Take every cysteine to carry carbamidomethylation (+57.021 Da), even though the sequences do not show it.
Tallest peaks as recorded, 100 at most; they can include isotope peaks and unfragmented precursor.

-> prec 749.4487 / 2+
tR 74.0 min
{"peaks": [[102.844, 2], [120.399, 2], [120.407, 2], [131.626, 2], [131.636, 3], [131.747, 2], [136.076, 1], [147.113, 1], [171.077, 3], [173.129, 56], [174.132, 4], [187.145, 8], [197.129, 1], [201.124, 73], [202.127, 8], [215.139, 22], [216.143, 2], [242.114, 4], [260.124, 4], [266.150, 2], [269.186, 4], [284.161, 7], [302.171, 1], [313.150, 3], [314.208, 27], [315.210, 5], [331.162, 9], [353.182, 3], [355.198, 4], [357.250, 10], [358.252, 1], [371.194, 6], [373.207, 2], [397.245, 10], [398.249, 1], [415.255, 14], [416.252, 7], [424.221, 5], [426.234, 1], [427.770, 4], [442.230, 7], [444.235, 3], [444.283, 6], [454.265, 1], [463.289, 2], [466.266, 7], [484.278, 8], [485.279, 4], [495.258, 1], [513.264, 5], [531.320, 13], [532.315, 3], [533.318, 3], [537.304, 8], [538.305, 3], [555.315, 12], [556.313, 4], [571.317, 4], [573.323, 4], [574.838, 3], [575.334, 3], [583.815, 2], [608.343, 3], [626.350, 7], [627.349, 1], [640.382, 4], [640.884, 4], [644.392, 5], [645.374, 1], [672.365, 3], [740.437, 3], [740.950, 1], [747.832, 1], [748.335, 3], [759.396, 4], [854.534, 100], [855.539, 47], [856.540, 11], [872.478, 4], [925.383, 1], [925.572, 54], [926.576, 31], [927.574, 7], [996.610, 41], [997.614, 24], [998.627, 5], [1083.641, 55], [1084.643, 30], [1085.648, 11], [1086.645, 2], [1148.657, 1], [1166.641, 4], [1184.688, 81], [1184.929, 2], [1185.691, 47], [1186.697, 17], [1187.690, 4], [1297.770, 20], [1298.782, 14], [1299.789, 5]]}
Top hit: SIITSAAPLISSPLK (99%)
Modified residues: none
Elemental formula: C68H120N16O21
Share of listed intensity explained: 86%
Bond coverage: 10 of 14
Protein: Ankyrin-3 (Ank3, O70511)
Taxon: Rattus norvegicus
Precursor neutral mass: 1496.883 Da
Fragment annotation: 147.11 is y1, 173.13 is a2, 174.13 is a2 M+1, 187.15 is IT-CO internal, 197.13 is IT-H2O internal, 201.12 is b2, 202.13 is b2 M+1, 215.14 is IT internal, 216.14 is IT internal M+1, 242.11 is TSA-H2O internal, 260.12 is TSA internal, 284.16 is ITS-H2O internal, 302.17 is ITS internal, 314.21 is b3, 315.21 is b3 M+1, 331.16 is TSAA internal, 357.25 is y3, 358.25 is y3 M+1, 373.21 is ITSA internal, 397.25 is b4-H2O, 398.25 is b4-H2O M+1, 415.26 is b4, 427.77 is y8++, 444.28 is y4, 463.29 is y9++, 484.28 is b5-H2O, 485.28 is b5-H2O M+1, 555.32 is b6-H2O, 556.31 is b6-H2O M+1, 573.32 is b6, 626.35 is b7-H2O, 627.35 is b7-H2O M+1, 640.38 is y13-H2O++, 640.88 is y13-H2O++ M+1, 644.39 is y6, 740.44 is parent-H2O++, 854.53 is y8, 855.54 is y8 M+1, 856.54 is y8 M+2, 925.57 is y9, 926.58 is y9 M+1, 927.57 is y9 M+2, 996.61 is y10, 997.61 is y10 M+1, 1083.64 is y11, 1084.64 is y11 M+1, 1085.65 is y11 M+2, 1086.65 is y11 M+3, 1184.69 is y12, 1185.69 is y12 M+1, 1186.70 is y12 M+2, 1187.69 is y12 M+3, 1297.77 is y13, 1298.78 is y13 M+1, 1299.79 is y13 M+2

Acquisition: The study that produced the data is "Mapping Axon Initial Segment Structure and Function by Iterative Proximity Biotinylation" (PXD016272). The sample was prepared from Rattus norvegicus. Recorded for this sample: strain: Sprague-Dawley; material: primary hippocampal neurons; extract: streptavidin pull-down of biotinylated proteins. The digest was prepared with trypsin. For these spectra the fragmentation method was HCD.